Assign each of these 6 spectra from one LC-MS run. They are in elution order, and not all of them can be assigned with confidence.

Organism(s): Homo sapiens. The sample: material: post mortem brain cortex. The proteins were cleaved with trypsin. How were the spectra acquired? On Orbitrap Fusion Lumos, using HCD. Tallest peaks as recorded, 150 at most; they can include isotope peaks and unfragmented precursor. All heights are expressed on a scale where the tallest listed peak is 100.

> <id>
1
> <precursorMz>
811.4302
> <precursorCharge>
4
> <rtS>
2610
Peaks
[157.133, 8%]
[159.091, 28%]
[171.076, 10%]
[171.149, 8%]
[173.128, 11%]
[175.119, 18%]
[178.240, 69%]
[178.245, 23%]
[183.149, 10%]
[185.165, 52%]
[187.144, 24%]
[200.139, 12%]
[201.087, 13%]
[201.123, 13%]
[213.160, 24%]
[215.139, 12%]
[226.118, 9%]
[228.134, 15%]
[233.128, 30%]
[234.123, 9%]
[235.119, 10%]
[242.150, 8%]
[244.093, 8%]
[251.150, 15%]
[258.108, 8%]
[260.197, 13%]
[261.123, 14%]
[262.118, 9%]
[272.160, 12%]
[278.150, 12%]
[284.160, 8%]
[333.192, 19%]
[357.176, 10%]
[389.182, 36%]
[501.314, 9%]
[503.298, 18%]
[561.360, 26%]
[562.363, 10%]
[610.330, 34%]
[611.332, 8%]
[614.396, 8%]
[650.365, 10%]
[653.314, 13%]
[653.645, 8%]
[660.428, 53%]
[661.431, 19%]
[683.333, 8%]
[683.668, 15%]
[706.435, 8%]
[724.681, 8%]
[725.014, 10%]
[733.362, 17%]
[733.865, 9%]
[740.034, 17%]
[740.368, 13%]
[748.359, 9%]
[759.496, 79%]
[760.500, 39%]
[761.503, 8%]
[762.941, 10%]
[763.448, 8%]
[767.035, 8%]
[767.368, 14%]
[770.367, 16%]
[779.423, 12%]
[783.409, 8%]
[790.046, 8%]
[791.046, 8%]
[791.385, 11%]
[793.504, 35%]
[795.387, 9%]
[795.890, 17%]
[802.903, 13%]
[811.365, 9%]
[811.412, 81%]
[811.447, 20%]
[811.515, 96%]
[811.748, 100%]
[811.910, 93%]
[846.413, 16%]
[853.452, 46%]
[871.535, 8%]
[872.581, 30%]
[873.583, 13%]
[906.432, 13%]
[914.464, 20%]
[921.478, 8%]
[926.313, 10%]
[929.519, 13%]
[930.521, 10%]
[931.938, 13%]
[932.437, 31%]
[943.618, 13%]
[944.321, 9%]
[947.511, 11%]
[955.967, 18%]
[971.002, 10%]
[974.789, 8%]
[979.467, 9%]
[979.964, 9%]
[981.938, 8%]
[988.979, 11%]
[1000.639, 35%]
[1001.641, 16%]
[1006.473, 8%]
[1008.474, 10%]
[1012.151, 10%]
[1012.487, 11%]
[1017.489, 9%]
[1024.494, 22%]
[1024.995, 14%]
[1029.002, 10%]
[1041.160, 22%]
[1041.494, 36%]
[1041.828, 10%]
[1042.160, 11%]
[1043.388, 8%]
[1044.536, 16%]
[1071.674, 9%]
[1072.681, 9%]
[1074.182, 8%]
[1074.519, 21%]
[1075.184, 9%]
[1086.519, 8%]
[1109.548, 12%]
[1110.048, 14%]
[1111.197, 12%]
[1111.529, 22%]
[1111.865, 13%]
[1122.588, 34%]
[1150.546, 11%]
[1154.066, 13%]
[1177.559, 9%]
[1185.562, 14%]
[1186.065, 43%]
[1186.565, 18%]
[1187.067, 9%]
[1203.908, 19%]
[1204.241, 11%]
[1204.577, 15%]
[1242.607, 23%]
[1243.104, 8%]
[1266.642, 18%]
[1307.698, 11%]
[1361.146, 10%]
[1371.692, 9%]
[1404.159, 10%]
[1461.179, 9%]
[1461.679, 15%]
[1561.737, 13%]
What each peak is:
* 260.197 = y2 +IK
* 187.144 = y3^2 +L
* 561.360 = y5 +TS
* 660.428 = y6 +V
* 759.496 = y7 +V
* 872.581 = y8 +I
* 943.618 = y9 +A
* 1000.639 = y10 +G
* 1071.674 = y11 +A
* 262.118 = b2 +FN
* 503.298 = b4 +KL
* 650.365 = b5 +F
* 683.333 = b11^2
* 979.467 = b16^2
* 653.314 = b16^3
* 1029.002 = b17^2 +V
* 767.035 = b20^3 +NAG
* 1185.562 = b21^2 +A
* 234.123 = a2
* 242.150 = internal-GAI
* 562.363 = y5 M+1
* 653.645 = b16^3 M+1
* 661.431 = y6 M+1
* 760.500 = y7 M+1
* 761.503 = y7 M+2
* 767.368 = b20^3 M+1
* 873.583 = y8 M+1
* 979.964 = b16^2 M+1
* 1001.641 = y10 M+1
* 1072.681 = y11 M+1
* 1186.065 = b21^2 M+1
* 1186.565 = b21^2 M+2
* 1187.067 = b21^2 M+3
Peptide candidates:
1) FNKLFLN(+0.98)EDDKPHNPM(+15.99)VNAGAIVVTSLIK as its M+1 isotope - tentative, 45%
2) FNKLFLNEDDKPHN(+0.98)PM(+15.99)VNAGAIVVTSLIK as its M+1 isotope - doubtful, 35%
3) something else - doubtful, 20%

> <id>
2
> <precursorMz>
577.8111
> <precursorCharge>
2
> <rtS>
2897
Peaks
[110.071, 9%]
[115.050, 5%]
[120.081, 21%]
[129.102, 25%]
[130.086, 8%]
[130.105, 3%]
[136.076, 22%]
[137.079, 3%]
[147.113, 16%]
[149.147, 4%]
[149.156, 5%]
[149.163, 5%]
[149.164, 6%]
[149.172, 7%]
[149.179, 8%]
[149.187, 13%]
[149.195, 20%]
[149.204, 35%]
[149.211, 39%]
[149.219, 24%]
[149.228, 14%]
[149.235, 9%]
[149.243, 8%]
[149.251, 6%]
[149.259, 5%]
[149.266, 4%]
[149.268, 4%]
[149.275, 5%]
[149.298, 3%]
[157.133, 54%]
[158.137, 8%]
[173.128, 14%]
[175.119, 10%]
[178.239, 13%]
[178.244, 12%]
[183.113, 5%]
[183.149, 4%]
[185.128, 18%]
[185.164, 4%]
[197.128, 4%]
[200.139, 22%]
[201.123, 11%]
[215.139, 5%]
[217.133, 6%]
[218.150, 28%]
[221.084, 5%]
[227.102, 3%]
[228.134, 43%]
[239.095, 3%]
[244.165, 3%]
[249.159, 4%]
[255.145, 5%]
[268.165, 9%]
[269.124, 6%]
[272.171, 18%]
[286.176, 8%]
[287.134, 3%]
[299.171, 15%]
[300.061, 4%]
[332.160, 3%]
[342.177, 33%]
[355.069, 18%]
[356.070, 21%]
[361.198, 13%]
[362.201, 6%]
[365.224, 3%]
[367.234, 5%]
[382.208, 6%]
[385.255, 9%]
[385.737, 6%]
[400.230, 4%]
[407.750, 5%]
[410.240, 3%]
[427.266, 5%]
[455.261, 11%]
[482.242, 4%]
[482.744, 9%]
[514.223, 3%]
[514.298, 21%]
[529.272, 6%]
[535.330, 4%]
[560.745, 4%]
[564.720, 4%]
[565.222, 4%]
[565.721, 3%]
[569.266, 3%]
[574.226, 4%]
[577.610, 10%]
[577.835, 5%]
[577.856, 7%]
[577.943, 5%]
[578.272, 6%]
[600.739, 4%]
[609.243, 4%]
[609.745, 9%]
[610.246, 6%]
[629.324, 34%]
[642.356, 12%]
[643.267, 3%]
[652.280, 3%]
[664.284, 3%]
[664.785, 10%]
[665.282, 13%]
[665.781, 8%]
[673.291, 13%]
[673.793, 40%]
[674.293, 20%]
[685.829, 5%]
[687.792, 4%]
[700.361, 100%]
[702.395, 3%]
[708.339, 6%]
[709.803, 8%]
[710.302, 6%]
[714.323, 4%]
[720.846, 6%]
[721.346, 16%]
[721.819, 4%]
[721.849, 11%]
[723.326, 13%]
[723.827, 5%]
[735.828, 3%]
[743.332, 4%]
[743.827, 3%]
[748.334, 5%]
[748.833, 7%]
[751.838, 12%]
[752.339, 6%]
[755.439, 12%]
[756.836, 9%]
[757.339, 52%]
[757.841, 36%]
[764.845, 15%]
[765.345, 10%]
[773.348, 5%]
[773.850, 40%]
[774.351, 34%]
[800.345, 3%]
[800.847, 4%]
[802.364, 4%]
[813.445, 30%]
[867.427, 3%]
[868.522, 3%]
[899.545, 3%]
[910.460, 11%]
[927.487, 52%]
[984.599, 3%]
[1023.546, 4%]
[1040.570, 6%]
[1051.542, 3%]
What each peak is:
* 175.119 = y1 +R
* 272.171 = y2 +P
* 385.255 = y3 +L
* 514.298 = y4 +E
* 629.324 = y5 +D
* 700.361 = y6 +A
* 813.445 = y7 +I
* 927.487 = y8 +N
* 1040.570 = y9 +I
* 115.050 = b1 +(+43.01)-A
* 228.134 = b2 +I
* 342.177 = b3 +N
* 455.261 = b4 +I
* 255.145 = y2-NH3
* 910.460 = y8-NH3
* 1023.546 = y9-NH3
* 200.139 = a2
* 427.266 = a4
* 299.171 = internal-NIA
Peptide candidates:
1) (+43.01)-AINIADELPR - fairly confident, 85%
2) something else - doubtful, 15%
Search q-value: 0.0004

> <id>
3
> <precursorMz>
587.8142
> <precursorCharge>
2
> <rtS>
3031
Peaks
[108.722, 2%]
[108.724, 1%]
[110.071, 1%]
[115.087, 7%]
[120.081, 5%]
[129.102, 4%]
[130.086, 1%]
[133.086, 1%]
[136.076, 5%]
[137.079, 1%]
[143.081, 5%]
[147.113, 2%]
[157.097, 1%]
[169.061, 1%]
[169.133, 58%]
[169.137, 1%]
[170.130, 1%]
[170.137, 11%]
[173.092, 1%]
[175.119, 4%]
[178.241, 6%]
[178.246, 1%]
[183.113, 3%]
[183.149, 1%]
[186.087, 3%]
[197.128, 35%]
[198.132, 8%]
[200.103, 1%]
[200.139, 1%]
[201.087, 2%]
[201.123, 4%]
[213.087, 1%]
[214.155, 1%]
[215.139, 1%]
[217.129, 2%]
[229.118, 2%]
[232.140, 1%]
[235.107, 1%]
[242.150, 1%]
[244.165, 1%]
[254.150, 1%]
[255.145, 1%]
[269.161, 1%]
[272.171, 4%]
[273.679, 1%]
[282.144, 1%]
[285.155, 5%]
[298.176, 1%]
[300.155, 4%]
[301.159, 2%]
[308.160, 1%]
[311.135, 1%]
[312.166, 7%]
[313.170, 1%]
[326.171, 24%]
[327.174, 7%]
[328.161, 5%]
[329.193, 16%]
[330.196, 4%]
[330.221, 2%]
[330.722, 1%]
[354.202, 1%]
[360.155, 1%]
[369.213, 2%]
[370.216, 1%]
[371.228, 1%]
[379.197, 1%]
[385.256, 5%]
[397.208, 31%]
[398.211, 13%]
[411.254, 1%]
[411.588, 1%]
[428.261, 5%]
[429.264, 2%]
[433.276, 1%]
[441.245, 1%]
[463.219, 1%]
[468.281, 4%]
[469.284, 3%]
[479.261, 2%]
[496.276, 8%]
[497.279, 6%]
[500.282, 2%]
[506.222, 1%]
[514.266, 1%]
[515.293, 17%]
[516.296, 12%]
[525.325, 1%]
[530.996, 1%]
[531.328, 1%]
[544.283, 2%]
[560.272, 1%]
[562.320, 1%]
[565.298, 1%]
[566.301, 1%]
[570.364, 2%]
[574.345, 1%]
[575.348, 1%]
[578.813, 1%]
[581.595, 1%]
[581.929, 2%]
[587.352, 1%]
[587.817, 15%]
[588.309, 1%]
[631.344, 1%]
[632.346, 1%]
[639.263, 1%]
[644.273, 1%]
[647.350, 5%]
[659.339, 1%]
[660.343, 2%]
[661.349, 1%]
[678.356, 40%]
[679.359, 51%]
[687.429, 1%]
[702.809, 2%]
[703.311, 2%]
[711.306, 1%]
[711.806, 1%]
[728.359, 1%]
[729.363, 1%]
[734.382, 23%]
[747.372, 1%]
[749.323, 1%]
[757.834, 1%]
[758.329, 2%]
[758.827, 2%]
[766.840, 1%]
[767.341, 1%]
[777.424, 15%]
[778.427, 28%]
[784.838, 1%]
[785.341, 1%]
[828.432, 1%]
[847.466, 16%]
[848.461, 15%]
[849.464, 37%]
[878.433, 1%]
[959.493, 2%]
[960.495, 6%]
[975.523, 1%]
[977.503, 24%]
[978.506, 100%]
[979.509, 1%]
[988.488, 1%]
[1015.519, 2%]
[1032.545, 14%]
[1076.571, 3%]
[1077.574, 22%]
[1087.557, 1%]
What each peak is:
* 175.119 = y1 +R
* 272.171 = y2 +P
* 385.256 = y3 +L
* 500.282 = y4 +D
* 647.350 = y5 +F
* 734.382 = y6 +S
* 847.466 = y7 +I
* 975.523 = y8 +Q
* 1032.545 = y9 +G
* 143.081 = b1 +(+43.01)-V
* 200.103 = b2 +G
* 328.161 = b3 +Q
* 441.245 = b4 +I
* 255.145 = y2-NH3
* 479.261 = y8-H2O^2
* 1015.519 = y9-NH3
* 311.135 = b3-NH3
* 115.087 = a1
* 578.813 = precursor-H2O^2
* 587.817 = precursor^2
* 120.081 = immonium F
Peptide candidates:
1) (+43.01)-VGQISFDLPR - tentative, 40%
2) something else - tentative, 60%

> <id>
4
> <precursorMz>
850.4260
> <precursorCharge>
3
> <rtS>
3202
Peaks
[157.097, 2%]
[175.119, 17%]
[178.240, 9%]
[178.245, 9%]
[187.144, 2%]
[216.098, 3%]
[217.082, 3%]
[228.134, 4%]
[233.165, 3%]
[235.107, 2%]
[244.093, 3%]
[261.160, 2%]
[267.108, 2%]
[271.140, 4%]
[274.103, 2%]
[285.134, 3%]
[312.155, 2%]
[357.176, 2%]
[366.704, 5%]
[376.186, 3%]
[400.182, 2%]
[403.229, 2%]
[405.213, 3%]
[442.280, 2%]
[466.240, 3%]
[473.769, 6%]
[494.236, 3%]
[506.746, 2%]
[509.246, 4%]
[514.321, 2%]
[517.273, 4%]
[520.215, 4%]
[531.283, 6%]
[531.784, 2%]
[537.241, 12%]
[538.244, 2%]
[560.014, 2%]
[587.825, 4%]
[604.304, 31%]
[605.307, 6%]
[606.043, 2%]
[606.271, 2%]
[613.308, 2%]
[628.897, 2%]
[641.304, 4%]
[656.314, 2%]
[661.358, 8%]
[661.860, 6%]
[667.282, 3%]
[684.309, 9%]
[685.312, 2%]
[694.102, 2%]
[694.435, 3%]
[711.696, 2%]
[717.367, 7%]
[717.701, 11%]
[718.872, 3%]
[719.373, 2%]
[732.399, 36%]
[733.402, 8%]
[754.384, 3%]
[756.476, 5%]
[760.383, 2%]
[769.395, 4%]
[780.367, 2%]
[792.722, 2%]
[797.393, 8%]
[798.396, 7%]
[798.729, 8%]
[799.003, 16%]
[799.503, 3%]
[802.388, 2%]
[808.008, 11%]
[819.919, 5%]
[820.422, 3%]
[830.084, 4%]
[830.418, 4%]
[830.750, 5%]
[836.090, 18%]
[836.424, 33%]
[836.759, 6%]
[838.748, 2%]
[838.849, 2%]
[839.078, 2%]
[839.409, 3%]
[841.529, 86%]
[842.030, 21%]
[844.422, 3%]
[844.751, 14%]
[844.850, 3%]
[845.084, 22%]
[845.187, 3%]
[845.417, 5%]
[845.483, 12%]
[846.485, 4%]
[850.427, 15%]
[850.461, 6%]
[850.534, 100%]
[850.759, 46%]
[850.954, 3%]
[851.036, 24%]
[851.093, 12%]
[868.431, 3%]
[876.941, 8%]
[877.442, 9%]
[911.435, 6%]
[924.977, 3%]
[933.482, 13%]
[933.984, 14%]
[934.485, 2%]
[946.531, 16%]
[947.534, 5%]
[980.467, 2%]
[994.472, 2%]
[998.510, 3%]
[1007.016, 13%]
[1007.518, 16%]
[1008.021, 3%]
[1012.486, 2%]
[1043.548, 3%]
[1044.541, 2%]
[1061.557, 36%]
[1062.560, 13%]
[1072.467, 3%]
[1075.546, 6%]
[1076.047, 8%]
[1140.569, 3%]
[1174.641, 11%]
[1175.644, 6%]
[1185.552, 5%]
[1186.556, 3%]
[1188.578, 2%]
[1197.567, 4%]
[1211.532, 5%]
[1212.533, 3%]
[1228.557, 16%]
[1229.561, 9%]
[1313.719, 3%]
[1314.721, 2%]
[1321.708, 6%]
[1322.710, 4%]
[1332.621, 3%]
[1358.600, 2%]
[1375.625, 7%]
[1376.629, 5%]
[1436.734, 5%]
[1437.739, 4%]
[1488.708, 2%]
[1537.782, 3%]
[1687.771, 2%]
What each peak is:
* 175.119 = y1 +R
* 403.229 = y3 +LD
* 517.273 = y4 +N
* 604.304 = y5 +S
* 732.399 = y6 +K
* 366.704 = y6^2
* 845.483 = y7 +I
* 946.531 = y8 +T
* 473.769 = y8^2
* 1061.557 = y9 +D
* 531.283 = y9^2
* 1174.641 = y10 +L
* 587.825 = y10^2
* 1321.708 = y11 +F
* 661.358 = y11^2
* 1436.734 = y12 +D
* 718.872 = y12^2
* 1537.782 = y13 +T
* 769.395 = y13^2
* 819.919 = y14^2 +T
* 876.941 = y15^2 +N
* 933.482 = y16^2 +L
* 1007.016 = y17^2 +F
* 1075.546 = y18^2 +H
* 717.367 = y18^3
* 798.396 = y20^3 +NE
* 157.097 = b1 +(+43.01)-L
* 271.140 = b2 +N
* 400.182 = b3 +E
* 537.241 = b4 +H
* 684.309 = b5 +F
* 797.393 = b6 +L
* 911.435 = b7 +N
* 1012.486 = b8 +T
* 506.746 = b8^2
* 1228.557 = b10 +TD
* 1375.625 = b11 +F
* 1488.708 = b12 +L
* 1043.548 = y9-H2O
* 760.383 = y13-H2O^2
* 868.431 = y15-NH3^2
* 924.977 = y16-NH3^2
* 998.510 = y17-NH3^2
* 1188.578 = y20-NH3^2
* 520.215 = b4-NH3
* 667.282 = b5-NH3
* 780.367 = b6-NH3
* 994.472 = b8-H2O
* 1211.532 = b10-NH3
* 606.271 = b10-NH3^2
* 1358.600 = b11-NH3
* 509.246 = a4
* 656.314 = a5
* 844.422 = precursor-H2O^3
* 844.751 = precursor-NH3^3
* 850.427 = precursor^3
* 216.098 = internal-NT
* 217.082 = internal-TD
* 228.134 = internal-LN
* 233.165 = internal-FL-CO
* 244.093 = internal-NE
* 261.160 = internal-FL
* 267.108 = internal-EH
* 285.134 = internal-HF
* 376.186 = internal-DFL
* 531.784 = y9^2 M+1
* 538.244 = b4 M+1
* 605.307 = y5 M+1
* 661.860 = y11^2 M+1
* 685.312 = b5 M+1
* 717.701 = y18^3 M+1
* 719.373 = y12^2 M+1
* 733.402 = y6 M+1
* 798.729 = y20^3 M+1
* 820.422 = y14^2 M+1
* 845.084 = precursor-NH3^3 M+1
* 845.417 = precursor-NH3^3 M+2
* 846.485 = y7 M+1
* 877.442 = y15^2 M+1
* 933.984 = y16^2 M+1
* 934.485 = y16^2 M+2
* 947.534 = y8 M+1
* 1007.518 = y17^2 M+1
* 1008.021 = y17^2 M+2
* 1062.560 = y9 M+1
* 1076.047 = y18^2 M+1
* 1175.644 = y10 M+1
* 1212.533 = b10-NH3 M+1
* 1229.561 = b10 M+1
* 1322.710 = y11 M+1
* 1376.629 = b11 M+1
* 1437.739 = y12 M+1
Peptide candidates:
1) (+43.01)-LNEHFLNTTDFLDTIKSNLDR - leaning, 75%
2) something else - doubtful, 25%

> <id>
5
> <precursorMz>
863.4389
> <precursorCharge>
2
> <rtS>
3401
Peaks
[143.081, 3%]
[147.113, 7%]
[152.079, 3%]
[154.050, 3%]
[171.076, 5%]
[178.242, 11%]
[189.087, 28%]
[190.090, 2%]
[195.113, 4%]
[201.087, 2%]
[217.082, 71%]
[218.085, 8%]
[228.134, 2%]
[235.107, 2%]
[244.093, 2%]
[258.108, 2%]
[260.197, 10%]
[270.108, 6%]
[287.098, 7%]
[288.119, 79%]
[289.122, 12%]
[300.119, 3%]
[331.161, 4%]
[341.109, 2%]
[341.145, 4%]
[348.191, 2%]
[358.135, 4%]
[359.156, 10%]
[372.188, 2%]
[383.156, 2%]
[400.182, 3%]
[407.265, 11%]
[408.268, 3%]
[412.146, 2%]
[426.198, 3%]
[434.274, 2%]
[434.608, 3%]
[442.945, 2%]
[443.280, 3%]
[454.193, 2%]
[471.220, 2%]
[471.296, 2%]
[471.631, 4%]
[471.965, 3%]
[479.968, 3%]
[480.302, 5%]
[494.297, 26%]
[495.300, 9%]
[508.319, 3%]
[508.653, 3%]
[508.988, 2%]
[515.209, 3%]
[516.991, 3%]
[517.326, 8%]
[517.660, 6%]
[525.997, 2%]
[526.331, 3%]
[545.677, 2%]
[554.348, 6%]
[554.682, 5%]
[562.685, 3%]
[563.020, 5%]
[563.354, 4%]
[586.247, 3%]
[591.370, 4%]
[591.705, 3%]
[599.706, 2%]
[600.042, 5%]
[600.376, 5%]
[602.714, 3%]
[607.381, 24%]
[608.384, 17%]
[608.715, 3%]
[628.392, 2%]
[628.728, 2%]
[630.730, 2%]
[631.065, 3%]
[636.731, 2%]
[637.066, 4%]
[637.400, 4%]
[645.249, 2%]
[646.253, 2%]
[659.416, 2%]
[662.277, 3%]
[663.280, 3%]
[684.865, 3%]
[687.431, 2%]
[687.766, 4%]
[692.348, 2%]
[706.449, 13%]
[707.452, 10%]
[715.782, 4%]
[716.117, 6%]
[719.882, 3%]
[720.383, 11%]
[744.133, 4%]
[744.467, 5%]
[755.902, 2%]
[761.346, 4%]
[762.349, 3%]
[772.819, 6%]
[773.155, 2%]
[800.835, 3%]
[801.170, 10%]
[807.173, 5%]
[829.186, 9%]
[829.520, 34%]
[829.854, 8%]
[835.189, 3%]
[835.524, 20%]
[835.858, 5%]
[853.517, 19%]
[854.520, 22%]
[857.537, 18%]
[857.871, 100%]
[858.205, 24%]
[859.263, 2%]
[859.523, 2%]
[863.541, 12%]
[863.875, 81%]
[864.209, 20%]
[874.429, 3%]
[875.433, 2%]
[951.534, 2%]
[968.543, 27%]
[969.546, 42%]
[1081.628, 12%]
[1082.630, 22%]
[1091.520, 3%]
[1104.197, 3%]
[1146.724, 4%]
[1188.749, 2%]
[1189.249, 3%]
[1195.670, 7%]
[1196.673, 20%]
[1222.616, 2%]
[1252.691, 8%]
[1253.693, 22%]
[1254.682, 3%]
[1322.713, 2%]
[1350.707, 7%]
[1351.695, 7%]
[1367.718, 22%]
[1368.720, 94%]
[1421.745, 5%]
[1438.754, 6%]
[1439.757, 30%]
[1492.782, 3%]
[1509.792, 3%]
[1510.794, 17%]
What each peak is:
* 147.113 = y1 +K
* 260.197 = y2 +L
* 407.265 = y3 +F
* 494.297 = y4 +S
* 607.381 = y5 +L
* 706.449 = y6 +V
* 853.517 = y7 +F
* 968.543 = y8 +D
* 1081.628 = y9 +L
* 1195.670 = y10 +N
* 1252.691 = y11 +G
* 1367.718 = y12 +N(+0.98)
* 1438.754 = y13 +A
* 719.882 = y13^2
* 1509.792 = y14 +A
* 217.082 = b2 +SE
* 288.119 = b3 +A
* 359.156 = b4 +A
* 645.249 = b7 +N(+0.98)GN
* 270.108 = b3-H2O
* 341.145 = b4-H2O
* 189.087 = a2
* 331.161 = a4
* 244.093 = internal-AN(+0.98)G
* 258.108 = internal-AAN(+0.98)
* 287.098 = internal-N(+0.98)GN
* 348.191 = internal-LSF
* 358.135 = internal-AN(+0.98)GN
* 400.182 = internal-N(+0.98)GNL
* 190.090 = a2 M+1
* 218.085 = b2 M+1
* 289.122 = b3 M+1
* 408.268 = y3 M+1
* 495.300 = y4 M+1
* 608.384 = y5 M+1
* 707.452 = y6 M+1
Peptide candidates:
1) SEAAN(+0.98)GNLDFVLSFLK - fairly confident, 90%
2) SEAANGN(+0.98)LDFVLSFLK - doubtful, 10%
Localization is not certain.

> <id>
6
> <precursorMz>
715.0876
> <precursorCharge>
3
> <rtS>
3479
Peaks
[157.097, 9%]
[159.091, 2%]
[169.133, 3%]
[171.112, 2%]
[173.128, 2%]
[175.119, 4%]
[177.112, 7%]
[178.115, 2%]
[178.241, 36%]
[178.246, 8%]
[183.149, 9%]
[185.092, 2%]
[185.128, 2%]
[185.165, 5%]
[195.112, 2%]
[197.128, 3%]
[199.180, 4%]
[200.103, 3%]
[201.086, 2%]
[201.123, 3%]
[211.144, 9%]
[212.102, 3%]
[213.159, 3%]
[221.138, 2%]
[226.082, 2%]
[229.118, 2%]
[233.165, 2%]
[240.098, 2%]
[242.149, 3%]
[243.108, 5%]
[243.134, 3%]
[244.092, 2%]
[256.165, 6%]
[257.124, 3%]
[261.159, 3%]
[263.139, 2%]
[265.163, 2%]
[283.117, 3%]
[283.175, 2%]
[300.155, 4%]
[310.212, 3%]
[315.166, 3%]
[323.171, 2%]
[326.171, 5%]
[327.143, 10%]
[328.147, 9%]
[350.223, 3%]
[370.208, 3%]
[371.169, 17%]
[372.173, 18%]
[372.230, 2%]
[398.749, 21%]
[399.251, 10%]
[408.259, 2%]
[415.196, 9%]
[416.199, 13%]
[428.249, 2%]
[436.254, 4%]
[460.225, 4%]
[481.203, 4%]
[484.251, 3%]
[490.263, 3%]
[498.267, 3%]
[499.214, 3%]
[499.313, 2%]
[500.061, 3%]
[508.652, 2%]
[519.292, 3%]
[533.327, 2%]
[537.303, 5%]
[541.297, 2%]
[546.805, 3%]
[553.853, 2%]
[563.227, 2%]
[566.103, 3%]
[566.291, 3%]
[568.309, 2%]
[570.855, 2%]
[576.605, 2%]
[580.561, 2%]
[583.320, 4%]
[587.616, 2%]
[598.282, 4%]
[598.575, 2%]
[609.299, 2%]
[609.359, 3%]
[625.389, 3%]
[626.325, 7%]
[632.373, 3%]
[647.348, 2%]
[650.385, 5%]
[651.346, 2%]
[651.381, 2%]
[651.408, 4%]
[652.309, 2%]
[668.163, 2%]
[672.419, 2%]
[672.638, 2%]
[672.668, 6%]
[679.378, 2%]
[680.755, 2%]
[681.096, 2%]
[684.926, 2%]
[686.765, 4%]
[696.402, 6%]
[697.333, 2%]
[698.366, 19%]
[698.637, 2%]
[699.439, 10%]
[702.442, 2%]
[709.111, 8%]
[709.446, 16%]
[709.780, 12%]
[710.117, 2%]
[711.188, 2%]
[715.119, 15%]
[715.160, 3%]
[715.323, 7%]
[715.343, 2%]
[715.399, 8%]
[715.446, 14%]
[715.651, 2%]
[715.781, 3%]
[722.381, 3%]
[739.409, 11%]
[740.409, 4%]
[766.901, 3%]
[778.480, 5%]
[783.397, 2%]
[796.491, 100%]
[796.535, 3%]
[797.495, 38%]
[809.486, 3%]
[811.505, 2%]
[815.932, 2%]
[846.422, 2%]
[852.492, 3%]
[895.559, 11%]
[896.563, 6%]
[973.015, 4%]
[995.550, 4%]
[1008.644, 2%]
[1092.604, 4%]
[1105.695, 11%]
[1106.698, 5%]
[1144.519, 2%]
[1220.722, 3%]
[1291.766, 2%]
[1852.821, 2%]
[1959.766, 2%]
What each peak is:
* 699.439 = y6
* 350.223 = y6^2
* 796.491 = y7 +P
* 398.749 = y7^2
* 895.559 = y8 +V
* 1008.644 = y9 +L
* 1105.695 = y10 +P
* 1220.722 = y11 +D
* 1291.766 = y12 +A
* 157.097 = b1 +(+43.01)-L
* 256.165 = b2 +V
* 370.208 = b3 +N
* 498.267 = b4 +Q
* 626.325 = b5 +Q
* 739.409 = b6 +L
* 852.492 = b7 +L
* 778.480 = y7-H2O
* 609.299 = b5-NH3
* 722.381 = b6-NH3
* 300.155 = internal-LAD
* 310.212 = internal-PLV
* 323.171 = internal-PPQ
* 326.171 = internal-DPL
* 371.169 = internal-NQQ
* 436.254 = internal-PPQL
* 484.251 = internal-NQQL
* 537.303 = internal-PPQLT
* 632.373 = internal-PLVPPQ
* 650.385 = internal-PPQLTI
* 399.251 = y7^2 M+1
* 740.409 = b6 M+1
* 797.495 = y7 M+1
* 896.563 = y8 M+1
* 1106.698 = y10 M+1
Peptide candidates:
1) (+43.01)-LVNQQLLADPLVPPQLTIK - fairly confident, 90%
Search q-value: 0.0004